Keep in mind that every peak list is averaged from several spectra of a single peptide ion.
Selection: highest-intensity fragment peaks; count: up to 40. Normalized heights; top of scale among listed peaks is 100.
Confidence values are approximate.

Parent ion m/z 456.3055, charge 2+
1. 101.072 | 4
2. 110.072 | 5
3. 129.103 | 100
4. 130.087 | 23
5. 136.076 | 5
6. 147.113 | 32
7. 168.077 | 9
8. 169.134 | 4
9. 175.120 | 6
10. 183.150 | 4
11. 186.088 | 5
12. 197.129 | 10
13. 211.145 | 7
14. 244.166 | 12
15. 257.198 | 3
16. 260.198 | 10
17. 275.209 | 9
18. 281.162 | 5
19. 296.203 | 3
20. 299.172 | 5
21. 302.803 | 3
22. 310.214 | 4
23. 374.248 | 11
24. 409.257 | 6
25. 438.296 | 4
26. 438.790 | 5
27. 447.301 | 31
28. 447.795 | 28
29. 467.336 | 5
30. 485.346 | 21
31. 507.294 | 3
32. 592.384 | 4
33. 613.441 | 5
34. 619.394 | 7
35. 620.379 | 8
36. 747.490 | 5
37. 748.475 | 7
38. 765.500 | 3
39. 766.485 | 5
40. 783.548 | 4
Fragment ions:
  101.072 a1
  129.103 y1-18
  130.087 y1-17
  147.113 y1
  168.077 b2-18
  183.150 internal-PL-28
  186.088 b2
  211.145 internal-PL
  257.198 y2-18
  275.209 y2
  281.162 b3-18
  299.172 b3
  374.248 b7-18^2
  409.257 b4-18
  447.301 prec-18^2
  447.795 prec-17^2
  467.336 y4-18
  485.346 y4
  507.294 b5-17
  613.441 y5
  619.394 b6-18
  620.379 b6-17
  747.490 b7-18
  748.475 b7-17
  765.500 b7
  783.548 y7
ID: QGIKPLKK
Conf.: 99%
Could also be: none found
Molecular formula: C42H78N12O10; Monoisotopic mass: 910.5964 Da; Backbone bonds with an ion: 6 of 7; Source protein: DNA polymerase I (polA, P00582); Position in protein: 594-601; Protein's organism: Escherichia coli

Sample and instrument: Taxonomy: Escherichia coli. The data were collected using HCD fragmentation.